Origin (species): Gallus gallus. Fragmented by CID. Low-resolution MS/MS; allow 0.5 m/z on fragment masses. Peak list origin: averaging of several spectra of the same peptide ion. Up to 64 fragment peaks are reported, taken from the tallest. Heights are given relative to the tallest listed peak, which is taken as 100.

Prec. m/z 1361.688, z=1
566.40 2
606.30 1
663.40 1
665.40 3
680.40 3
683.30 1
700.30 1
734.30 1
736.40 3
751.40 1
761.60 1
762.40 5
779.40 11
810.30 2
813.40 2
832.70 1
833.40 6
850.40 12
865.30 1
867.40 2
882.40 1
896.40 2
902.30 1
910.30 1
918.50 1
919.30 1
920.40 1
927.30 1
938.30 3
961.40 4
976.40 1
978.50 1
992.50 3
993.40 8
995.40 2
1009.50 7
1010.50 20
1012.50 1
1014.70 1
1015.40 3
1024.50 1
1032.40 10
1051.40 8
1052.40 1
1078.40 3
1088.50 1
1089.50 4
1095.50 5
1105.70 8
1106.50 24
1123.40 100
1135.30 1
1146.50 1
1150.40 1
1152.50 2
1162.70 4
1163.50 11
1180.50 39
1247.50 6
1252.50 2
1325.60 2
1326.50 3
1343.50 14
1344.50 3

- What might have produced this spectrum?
  NPVLQQVAC[+57.0215]LGY (0.99)

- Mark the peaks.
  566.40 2 ?
606.30 1 ?
663.40 1 ?
665.40 3 ?
680.40 3 ?
683.30 1 ?
700.30 1 ?
734.30 1 ?
736.40 3 ?
751.40 1 ?
761.60 1 ?
762.40 5 ?
779.40 11 b7
810.30 2 y7
813.40 2 ?
832.70 1 ?
833.40 6 ?
850.40 12 b8
865.30 1 ?
867.40 2 ?
882.40 1 ?
896.40 2 ?
902.30 1 ?
910.30 1 ?
918.50 1 ?
919.30 1 ?
920.40 1 ?
927.30 1 ?
938.30 3 y8
961.40 4 ?
976.40 1 ?
978.50 1 ?
992.50 3 ?
993.40 8 b9-NH3
995.40 2 ?
1009.50 7 ?
1010.50 20 b9
1012.50 1 ?
1014.70 1 ?
1015.40 3 ?
1024.50 1 ?
1032.40 10 ?
1051.40 8 y9
1052.40 1 y9 iso1
1078.40 3 ?
1088.50 1 ?
1089.50 4 ?
1095.50 5 ?
1105.70 8 ?
1106.50 24 b10-NH3
1123.40 100 b10
1135.30 1 ?
1146.50 1 ?
1150.40 1 ?
1152.50 2 ?
1162.70 4 ?
1163.50 11 b11-NH3
1180.50 39 b11
1247.50 6 y11
1252.50 2 ?
1325.60 2 ?
1326.50 3 ?
1343.50 14 parent-H2O
1344.50 3 ?